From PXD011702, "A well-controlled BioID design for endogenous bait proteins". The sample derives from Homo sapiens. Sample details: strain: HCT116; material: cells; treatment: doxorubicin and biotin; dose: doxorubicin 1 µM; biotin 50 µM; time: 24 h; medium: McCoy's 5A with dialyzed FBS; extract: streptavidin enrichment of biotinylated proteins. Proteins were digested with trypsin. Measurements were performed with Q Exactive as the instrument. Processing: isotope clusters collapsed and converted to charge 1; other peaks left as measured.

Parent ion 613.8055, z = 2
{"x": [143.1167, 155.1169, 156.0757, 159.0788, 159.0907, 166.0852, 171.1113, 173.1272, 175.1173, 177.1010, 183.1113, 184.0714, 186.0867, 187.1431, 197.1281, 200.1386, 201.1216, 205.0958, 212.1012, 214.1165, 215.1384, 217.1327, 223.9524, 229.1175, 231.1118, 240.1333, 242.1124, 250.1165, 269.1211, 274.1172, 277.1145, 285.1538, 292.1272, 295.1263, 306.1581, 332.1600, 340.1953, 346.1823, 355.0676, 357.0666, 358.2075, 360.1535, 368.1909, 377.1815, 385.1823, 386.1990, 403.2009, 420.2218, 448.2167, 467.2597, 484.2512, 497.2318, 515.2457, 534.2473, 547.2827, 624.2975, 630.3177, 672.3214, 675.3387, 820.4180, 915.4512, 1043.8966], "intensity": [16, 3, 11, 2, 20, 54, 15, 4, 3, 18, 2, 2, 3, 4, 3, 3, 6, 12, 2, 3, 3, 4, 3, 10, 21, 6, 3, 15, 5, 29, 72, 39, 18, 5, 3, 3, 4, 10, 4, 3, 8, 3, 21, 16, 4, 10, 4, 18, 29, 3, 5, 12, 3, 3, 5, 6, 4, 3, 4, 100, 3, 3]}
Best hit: AVNYVGAGTVEF - secure
Elemental formula: C56H83N13O18
Precursor mass error: -1.2 ppm
Explained intensity: 39%
Bond coverage: 7 of 11
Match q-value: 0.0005
Source protein: Methylcrotonoyl-CoA carboxylase subunit alpha, mitochondrial (MCCC1, Q96RQ3)
Species: Homo sapiens
Explained peaks:
143.12: a(2)
166.09: y(1)
171.11: b(2)
186.09: int GAG
277.11: y(2)-H2O
285.15: b(3)
295.13: y(2)
377.18: int VNY
420.22: a(4)
448.22: b(4)
534.25: y(5)-H2O
547.28: b(5)
675.34: b(7)
915.45: b(10)-NH3